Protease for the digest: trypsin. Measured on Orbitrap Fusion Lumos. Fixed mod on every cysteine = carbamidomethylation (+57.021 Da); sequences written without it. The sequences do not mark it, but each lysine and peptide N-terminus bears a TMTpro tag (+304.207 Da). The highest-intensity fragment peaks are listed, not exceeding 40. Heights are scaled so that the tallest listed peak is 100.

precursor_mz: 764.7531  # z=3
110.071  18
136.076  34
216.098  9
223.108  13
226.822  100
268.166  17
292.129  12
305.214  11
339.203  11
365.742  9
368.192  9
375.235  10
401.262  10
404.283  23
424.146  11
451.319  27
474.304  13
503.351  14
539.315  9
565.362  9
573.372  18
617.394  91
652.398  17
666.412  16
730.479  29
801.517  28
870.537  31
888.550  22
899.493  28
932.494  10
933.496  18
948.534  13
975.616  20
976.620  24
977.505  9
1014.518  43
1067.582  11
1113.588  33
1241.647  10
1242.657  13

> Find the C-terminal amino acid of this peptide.
That is arginine (R).

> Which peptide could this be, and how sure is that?
1. VVNIASYQVS(fo)PNDVVSIR - 0.90

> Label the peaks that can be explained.
| m/z | ion |
|---|---|
| 617.394 | b3+ |
| 1014.518 | y9+ |
| 136.076 | immonium Y |
| 1113.588 | y10+ |
| 870.537 | b6-H2O+ |
| 730.479 | b4+ |
| 801.517 | b5+ |
| 899.493 | y8+ |
| 404.283 | b1+ |
| 888.550 | b6+ |
| 573.372 | y5+ |
| 503.351 | b2+ |
| 1242.657 | y11+ isotope |
| 474.304 | y4+ |
| 292.129 | internal YQ |
| 305.214 | intact tag |
| 375.235 | y3+ |
| 1241.647 | y11+ |

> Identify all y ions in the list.
y3, y4, y5, y8, y9, y10 and y11.

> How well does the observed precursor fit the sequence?
m/z calculated: 764.7555. Resulting error: -3.1 ppm.